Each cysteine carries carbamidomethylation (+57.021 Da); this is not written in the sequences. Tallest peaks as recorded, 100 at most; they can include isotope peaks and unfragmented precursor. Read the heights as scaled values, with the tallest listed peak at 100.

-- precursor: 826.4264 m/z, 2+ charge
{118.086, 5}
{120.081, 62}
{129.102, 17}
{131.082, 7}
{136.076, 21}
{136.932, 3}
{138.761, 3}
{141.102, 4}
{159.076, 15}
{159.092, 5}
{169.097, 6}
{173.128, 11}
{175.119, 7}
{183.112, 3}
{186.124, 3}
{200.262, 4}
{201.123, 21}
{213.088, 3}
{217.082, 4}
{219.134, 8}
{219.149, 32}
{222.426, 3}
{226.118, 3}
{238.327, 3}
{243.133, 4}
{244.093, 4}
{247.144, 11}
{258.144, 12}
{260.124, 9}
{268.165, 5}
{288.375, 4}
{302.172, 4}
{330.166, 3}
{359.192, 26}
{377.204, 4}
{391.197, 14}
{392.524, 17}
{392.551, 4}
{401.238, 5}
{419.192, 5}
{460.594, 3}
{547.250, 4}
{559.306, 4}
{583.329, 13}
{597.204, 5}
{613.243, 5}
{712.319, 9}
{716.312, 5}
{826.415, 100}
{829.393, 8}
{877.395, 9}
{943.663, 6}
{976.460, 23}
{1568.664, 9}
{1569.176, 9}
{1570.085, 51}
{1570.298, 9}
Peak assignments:
118.09,y1+ +V
219.13,y2+ +T
377.20,y4+ +TG
247.14,b2+ +FV
419.19,b4+ +GD
877.40,b8+
976.46,b9+ +V
201.12,y2-H2O+
258.14,y3-H2O+
359.19,y4-H2O+
559.31,y6-H2O+
219.15,a2+
391.20,a4+
131.08,int. TG-CO
159.08,int. TG
217.08,int. SE
243.13,int. EL
260.12,int. TGT
302.17,int. SIT
330.17,int. SEL
401.24,int. VSIT
120.08,imm. F
First choice: FVGDSELEVVSITGTV (probable)
Modifications: none; Precursor mass error: +1.8 ppm; Intensity explained: 44%; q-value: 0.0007; Species: Schistosoma mansoni; Observed mass: 1650.838 Da

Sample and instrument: Biological source: Schistosoma mansoni. Experimental condition: material: esophageal fragment; time: adult, 45 days after mouse infection. Enzyme used for proteolysis: trypsin.